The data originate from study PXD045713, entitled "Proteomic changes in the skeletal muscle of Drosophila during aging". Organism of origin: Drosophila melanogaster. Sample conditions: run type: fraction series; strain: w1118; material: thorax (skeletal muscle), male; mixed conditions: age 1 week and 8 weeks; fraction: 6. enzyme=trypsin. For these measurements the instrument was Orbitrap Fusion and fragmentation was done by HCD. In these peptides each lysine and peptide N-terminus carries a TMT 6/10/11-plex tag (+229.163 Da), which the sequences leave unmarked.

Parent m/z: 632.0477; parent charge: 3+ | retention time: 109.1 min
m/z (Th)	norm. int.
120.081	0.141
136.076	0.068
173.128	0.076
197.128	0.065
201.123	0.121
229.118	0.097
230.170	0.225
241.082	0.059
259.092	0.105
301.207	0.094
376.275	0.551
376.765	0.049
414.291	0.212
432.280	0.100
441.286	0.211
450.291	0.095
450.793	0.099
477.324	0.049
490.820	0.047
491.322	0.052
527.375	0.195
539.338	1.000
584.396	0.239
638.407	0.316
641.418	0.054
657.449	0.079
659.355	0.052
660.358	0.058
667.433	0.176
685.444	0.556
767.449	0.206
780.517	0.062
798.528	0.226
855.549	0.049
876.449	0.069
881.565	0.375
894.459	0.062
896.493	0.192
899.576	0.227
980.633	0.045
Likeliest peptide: AILGTLTVEEVYK (prob. 0.99)
Modified residues: only the fixed ones
Chemical formula: C82[13C]8H150N16[15N]2O25
Calculated mass: 1893.1229 Da
Source protein: Flotillin-2 (Flo2, O61492)
Position in protein: 126-138
Taxon: Drosophila melanogaster
Precursor neutral mass: 1893.121 Da
Order taken from the database: none
Ions assigned: imm(Y) 136.076; internal TV-CO 173.128; internal TV 201.123; internal VE 229.118; whole tag 230.170; internal EE-H2O 241.082; internal EE 259.092; b1 301.207; y1 376.275; b2 414.291; b3 527.375; y2 539.338; b4 584.396; y3 638.407; a5 657.449; b5-H2O 667.433; b5 685.444; y4 767.449; b6-H2O 780.517; b6 798.528; b7-H2O 881.565; y5 896.493; b7 899.576; b8-H2O 980.633